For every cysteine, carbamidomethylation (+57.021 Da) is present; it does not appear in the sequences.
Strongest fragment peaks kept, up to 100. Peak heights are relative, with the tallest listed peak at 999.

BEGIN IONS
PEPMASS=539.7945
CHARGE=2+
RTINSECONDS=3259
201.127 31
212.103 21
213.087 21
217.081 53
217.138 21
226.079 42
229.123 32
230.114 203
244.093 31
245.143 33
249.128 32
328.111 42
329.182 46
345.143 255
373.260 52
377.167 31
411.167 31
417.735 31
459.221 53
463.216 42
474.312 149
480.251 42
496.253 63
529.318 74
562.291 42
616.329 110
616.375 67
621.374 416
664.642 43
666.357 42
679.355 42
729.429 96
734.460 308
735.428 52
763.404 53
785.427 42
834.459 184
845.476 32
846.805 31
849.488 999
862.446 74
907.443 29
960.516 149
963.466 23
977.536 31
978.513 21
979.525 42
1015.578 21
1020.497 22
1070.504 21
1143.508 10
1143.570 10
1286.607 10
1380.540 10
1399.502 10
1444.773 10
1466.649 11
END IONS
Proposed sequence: TQDLFTVVR [very strong]
Molecular formula: C48H79N13O15
Mass error: -6.9 ppm
Share of listed intensity explained: 60%
Bonds covered: 6 of 8
Precursor neutral mass: 1077.574 Da
Order not shown by the fragments: V7-R9
What each peak is: 212.103 = b2-H2O; 213.087 = b2-NH3; 230.114 = b2; 244.093 = internal QD; 328.111 = b3-NH3; 345.143 = b3; 373.260 = y3; 474.312 = y4; 621.374 = y5; 734.460 = y6; 849.488 = y7; 960.516 = y8-NH3; 977.536 = y8

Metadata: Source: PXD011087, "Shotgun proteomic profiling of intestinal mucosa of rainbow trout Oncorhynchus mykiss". The specimen is from Oncorhynchus mykiss. Proteins were proteolysed with trypsin. Analysis was carried out on TripleTOF 5600.